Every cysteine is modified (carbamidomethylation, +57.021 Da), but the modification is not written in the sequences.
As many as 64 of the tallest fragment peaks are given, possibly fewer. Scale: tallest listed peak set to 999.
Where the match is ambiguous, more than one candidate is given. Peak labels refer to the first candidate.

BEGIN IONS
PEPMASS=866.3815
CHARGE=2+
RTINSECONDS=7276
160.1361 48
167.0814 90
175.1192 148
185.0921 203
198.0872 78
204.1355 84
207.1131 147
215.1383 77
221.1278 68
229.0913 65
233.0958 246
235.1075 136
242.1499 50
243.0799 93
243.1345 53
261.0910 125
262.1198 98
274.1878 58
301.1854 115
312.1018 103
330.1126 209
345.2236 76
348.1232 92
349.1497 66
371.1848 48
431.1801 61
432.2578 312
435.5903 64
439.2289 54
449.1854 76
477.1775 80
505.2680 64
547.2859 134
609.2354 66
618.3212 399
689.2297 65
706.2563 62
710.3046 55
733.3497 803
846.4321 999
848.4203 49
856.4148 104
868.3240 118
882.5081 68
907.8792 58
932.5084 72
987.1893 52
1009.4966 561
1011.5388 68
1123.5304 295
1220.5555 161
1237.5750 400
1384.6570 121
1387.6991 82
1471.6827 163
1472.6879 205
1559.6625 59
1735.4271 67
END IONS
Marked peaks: 175.1192 is y1; 274.1878 is y2; 345.2236 is y3; 432.2578 is y4; 547.2859 is y5; 618.3212 is y6; 733.3497 is y7; 846.4321 is y8; 1009.4966 is y9; 1123.5304 is y10; 1237.5750 is y11; 1384.6570 is y12; 1471.6827 is y13; 261.0910 is b2; 348.1232 is b3; 609.2354 is b5; 1220.5555 is y11-NH3; 243.0799 is b2-H2O; 330.1126 is b3-H2O; 477.1775 is b4-H2O; 706.2563 is b6-NH3; 868.3240 is b7-H2O; 233.0958 is a2; 207.1131 is internal SF-CO; 229.0913 is internal NN; 235.1075 is internal SF; 262.1198 is internal FN; 349.1497 is internal SFN; 1472.6879 is y13 iso1
Rank 1: EMSFNNYLDADSAVR
P(correct): 0.99
PTMs: none; Elemental formula: C73H110N20O27S; Theoretical neutral mass: 1730.7570 Da; Precursor error: -4.9 ppm; Explained intensity: 75%; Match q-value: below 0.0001; Source protein: Bifunctional purine biosynthesis protein PurH (purH, O67775); Protein positions: 241-255; Residues the ladder does not order: E1-M2

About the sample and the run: In terms of species, the sample is from Aquifex aeolicus. Sample conditions: strain: VF5; material: cells; medium: SME mineral medium with thiosulfate under H2/CO2; time: late exponential phase; extract: total protein extract (5% SDS), S-Trap digestion. The enzyme used for digestion was trypsin. The fragmentation method was HCD, and the measurements were made on Q Exactive.